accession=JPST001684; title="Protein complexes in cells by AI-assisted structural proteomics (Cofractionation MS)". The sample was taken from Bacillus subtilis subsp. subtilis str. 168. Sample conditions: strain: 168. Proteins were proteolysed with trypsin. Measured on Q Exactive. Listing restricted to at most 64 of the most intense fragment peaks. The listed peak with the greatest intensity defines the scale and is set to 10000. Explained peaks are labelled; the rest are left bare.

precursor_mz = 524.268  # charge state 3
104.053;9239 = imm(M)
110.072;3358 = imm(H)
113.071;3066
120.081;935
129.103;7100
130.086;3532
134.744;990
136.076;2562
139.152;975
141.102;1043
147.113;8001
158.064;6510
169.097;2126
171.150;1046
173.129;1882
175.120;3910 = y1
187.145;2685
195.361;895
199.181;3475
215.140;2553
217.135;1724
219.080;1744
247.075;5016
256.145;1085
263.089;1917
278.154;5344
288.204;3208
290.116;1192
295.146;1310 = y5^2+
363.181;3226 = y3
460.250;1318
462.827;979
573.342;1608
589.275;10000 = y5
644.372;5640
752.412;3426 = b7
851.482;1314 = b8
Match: M(+15.99)LLHVAAVMPEGMR [strong, 90%]
Modifications: oxidation on M1
Theoretical neutral mass: 1569.7830 Da
Intensity explained: 31%
Backbone bonds with an ion: 5 of 13
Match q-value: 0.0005
Source protein: Asparagine synthetase [glutamine-hydrolyzing] 1 (asnB, P54420)
Protein positions: 394-407
Measured neutral mass: 1569.782 Da
Residues whose order the peaks leave open: M1-A7, P10-E11, G12-M13